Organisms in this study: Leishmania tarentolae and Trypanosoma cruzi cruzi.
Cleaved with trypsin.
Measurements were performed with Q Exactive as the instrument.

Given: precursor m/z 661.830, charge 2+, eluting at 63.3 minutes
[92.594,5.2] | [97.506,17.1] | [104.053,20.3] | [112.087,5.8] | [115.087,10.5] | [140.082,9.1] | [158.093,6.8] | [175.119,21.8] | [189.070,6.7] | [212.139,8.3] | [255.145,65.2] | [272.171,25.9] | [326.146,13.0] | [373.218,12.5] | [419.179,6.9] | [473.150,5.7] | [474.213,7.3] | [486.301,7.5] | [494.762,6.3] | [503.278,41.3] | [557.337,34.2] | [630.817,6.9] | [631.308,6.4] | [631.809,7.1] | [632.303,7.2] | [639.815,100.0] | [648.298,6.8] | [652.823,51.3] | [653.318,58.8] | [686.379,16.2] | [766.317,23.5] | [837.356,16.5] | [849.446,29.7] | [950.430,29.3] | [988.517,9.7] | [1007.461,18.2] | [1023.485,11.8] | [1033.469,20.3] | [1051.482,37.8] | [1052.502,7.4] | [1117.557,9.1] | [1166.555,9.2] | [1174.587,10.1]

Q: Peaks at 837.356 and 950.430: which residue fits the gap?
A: Difference 113.074, in line with leucine or isoleucine (L/I) (residue mass 113.084).

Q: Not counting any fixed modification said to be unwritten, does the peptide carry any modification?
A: No.

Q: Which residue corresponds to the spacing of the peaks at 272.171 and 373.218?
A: With a residue mass of 101.048, threonine (T) matches the gap of 101.047.

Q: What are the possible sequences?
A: MGERYEALTPR
Probability correct: 0.99

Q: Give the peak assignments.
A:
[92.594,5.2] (unknown) | [97.506,17.1] (unknown) | [104.053,20.3] (imm. M) | [112.087,5.8] (imm. R-NH3) | [115.087,10.5] (unknown) | [140.082,9.1] (unknown) | [158.093,6.8] (y1-NH3) | [175.119,21.8] (y1) | [189.070,6.7] (b2) | [212.139,8.3] (unknown) | [255.145,65.2] (y2-NH3) | [272.171,25.9] (y2) | [326.146,13.0] (unknown) | [373.218,12.5] (y3) | [419.179,6.9] (b7++) | [473.150,5.7] (unknown) | [474.213,7.3] (b4) | [486.301,7.5] (y4) | [494.762,6.3] (y8-NH3++) | [503.278,41.3] (y8++) | [557.337,34.2] (y5) | [630.817,6.9] (unknown) | [631.308,6.4] (unknown) | [631.809,7.1] (unknown) | [632.303,7.2] (unknown) | [639.815,100.0] (unknown) | [648.298,6.8] (unknown) | [652.823,51.3] (precursor-H2O++) | [653.318,58.8] (precursor-NH3++) | [686.379,16.2] (y6) | [766.317,23.5] (b6) | [837.356,16.5] (b7) | [849.446,29.7] (y7) | [950.430,29.3] (b8) | [988.517,9.7] (y8-NH3) | [1007.461,18.2] (unknown) | [1023.485,11.8] (a9) | [1033.469,20.3] (b9-H2O) | [1051.482,37.8] (b9) | [1052.502,7.4] (unknown) | [1117.557,9.1] (y9-NH3) | [1166.555,9.2] (unknown) | [1174.587,10.1] (y10-NH3)

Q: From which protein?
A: Putative guide RNA associated protein, GAP1 (C4B63_9g321, A0A2V2VT85, Trypanosoma cruzi), residues 155 to 165; it is shared, with other genes numbering 3.

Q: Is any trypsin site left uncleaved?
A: Uncut after R4; total 1.

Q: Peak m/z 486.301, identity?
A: The peak at m/z 486.301 is the ion y4, which here means the last 4 residues (LTPR), charge 1+.

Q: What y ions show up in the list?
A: y1, y2, y3, y4, y5, y6, y7 and y8.